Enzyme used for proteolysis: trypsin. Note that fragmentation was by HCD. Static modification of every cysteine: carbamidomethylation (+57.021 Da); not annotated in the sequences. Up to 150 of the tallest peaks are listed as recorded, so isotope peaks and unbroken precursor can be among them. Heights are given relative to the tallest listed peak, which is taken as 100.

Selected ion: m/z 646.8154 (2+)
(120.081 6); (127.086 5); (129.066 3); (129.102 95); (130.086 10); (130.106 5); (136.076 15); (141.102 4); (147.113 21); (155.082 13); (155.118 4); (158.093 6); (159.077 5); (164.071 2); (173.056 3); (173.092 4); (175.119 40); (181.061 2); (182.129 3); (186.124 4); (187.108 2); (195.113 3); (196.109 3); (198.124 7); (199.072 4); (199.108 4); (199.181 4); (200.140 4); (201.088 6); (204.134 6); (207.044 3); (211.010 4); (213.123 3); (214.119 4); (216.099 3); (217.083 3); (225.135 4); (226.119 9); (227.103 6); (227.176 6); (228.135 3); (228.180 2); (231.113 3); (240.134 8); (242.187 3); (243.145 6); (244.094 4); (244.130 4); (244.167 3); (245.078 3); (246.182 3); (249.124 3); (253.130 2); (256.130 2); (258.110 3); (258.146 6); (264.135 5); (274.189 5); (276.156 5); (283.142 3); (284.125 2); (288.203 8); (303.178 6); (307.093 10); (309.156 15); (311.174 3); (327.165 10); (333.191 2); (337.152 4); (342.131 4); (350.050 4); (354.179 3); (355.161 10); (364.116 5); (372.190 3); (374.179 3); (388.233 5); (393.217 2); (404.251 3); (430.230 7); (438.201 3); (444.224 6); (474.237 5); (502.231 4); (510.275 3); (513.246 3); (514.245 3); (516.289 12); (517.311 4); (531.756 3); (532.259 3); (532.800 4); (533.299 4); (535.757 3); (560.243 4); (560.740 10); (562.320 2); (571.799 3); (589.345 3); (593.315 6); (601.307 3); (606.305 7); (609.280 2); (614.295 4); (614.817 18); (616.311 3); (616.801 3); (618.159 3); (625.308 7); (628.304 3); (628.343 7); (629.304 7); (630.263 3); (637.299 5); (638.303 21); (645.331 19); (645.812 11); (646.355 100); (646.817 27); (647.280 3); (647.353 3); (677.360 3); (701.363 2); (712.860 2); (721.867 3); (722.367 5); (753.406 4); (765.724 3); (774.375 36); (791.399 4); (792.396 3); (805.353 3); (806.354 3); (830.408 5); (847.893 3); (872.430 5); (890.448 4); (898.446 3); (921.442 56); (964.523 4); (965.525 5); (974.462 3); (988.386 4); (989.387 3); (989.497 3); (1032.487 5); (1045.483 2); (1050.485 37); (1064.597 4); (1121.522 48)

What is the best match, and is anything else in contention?
[Carbamyl]-KAEFEEQNVR
How sure: 0.99
Also possible: none

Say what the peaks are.
y1 (175.119), y2 (274.189), y3 (388.233), y4 (516.289), y6 (774.375), y7 (921.442), y8 (1050.485), y9 (1121.522), b2 (243.145), b3 (372.190), y1-NH3 (158.093), y5-NH3 (628.304), b2-H2O (225.135), b2-NH3 (226.119), b3-H2O (354.179), b3-NH3 (355.161), b4-NH3 (502.231), parent-NH3 2+ (638.303), parent 2+ (646.817), imm(F) (120.081)

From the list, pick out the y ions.
y1, y2, y3, y4, y6, y7, y8 and y9.